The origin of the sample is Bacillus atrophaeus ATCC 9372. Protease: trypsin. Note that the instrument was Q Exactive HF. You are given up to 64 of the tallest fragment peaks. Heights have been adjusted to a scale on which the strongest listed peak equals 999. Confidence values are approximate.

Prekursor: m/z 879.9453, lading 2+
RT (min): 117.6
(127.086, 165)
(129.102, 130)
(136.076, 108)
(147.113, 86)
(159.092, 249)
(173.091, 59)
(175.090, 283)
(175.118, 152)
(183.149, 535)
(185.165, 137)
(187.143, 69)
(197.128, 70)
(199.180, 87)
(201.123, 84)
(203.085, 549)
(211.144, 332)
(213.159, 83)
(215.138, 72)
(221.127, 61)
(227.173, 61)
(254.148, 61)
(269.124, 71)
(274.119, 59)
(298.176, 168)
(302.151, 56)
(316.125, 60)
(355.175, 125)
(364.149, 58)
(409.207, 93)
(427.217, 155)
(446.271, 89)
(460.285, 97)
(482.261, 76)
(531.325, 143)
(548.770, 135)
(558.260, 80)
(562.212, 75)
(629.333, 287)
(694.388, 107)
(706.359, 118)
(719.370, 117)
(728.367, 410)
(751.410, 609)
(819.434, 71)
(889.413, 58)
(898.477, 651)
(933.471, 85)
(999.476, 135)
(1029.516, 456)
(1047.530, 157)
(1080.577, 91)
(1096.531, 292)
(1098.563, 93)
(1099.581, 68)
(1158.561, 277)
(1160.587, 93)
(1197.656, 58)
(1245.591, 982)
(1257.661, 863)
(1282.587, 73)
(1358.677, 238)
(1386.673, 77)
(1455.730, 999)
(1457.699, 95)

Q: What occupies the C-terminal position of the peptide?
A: Arginine (R)

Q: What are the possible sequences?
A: VSWEPLNNLMEGLTR
Confidence: 99%

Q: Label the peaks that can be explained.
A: 1257.66 is y11, 1029.52 is y9-H2O, 629.33 is y11++, 159.09 is immonium W, 1047.53 is y9, 175.12 is y1, 355.18 is b3-H2O, 706.36 is y6, 1160.59 is y10, 446.27 is y4, 933.47 is y8, 819.43 is y7
Likely also present: AMVPLSEMFGYATALR (2+), giving 203.09 is b2, 302.15 is b3, 460.29 is y4, 531.33 is y5, 694.39 is y6, 728.37 is b7, 751.41 is y7, 898.48 is y8, 1158.56 is y10, 1245.59 is y11, 1358.68 is y12, 1455.73 is y13